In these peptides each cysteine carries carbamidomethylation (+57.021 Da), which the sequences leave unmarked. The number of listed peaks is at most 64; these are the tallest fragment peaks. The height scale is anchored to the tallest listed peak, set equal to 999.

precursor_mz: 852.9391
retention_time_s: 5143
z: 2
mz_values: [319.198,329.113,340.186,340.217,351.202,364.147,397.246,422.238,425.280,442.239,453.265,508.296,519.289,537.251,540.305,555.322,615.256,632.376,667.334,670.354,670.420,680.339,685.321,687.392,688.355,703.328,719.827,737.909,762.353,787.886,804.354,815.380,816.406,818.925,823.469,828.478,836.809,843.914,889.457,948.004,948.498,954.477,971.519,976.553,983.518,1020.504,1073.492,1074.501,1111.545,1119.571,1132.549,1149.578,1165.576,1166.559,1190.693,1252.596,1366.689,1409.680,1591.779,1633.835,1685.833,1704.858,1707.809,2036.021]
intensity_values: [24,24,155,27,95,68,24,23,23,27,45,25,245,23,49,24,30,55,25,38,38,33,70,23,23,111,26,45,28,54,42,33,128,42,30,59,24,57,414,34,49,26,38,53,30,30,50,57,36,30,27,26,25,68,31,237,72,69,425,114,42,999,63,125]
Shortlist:
1. IPEISFEPCLPAFGK (prob. 0.99)
Mods: only the fixed ones; Molecular formula: C80H121N17O22S; Precursor mass error: +2.6 ppm; Intensity explained: 64%; Bonds covered: 9 of 14; Precursor neutral mass: 1703.864 Da
Peaks accounted for: 340.186 b3, 351.202 y3, 364.147 int SFE, 422.238 y4, 453.265 b4, 519.289 y5, 540.305 b5, 632.376 y6, 703.328 int PEISFE, 787.886 y14-NH3²⁺, 816.406 b7, 889.457 y8, 1073.492 b9, 1074.501 b9 isotope, 1165.576 y10, 1252.596 y11, 1591.779 y14, 1704.858 prec

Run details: Digestion: trypsin. Analysis was carried out on timsTOF Pro.